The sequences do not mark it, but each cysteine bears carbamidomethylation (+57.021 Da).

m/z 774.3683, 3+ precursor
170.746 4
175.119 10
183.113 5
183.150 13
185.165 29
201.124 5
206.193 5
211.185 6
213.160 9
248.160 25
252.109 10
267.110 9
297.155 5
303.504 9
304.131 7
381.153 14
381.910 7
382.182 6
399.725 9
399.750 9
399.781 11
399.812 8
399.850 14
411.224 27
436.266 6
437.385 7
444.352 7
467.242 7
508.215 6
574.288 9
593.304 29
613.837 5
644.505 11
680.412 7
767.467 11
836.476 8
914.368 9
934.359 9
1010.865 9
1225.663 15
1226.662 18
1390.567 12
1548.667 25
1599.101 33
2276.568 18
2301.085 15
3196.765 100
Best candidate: IVNHEPIKDDDDDQLYYTK
ID confidence: 90%
Modifications: none; Chemical formula: C102H153N25O37; Error: -1.2 ppm; Backbone bonds with an ion: 6 of 18; Protein: Fe2OG dioxygenase domain-containing protein (A0A5K4FFP2); Precursor neutral mass: 2320.083 Da; Order taken from the database: I1-V2, N3-E5, P6-K8, D9-L15, T18-K19
Peak labels: 248.160 -> y2, 411.224 -> y3, 574.288 -> y4, 1390.567 -> y11, 213.160 -> b2, 593.304 -> b5, 297.155 -> b5^2+, 185.165 -> a2, 381.153 -> internal-NHE

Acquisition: The sample was obtained from Schistosoma mansoni. Recorded for this sample: material: esophageal fragment; time: adult, 45 days after mouse infection. Digestion: trypsin.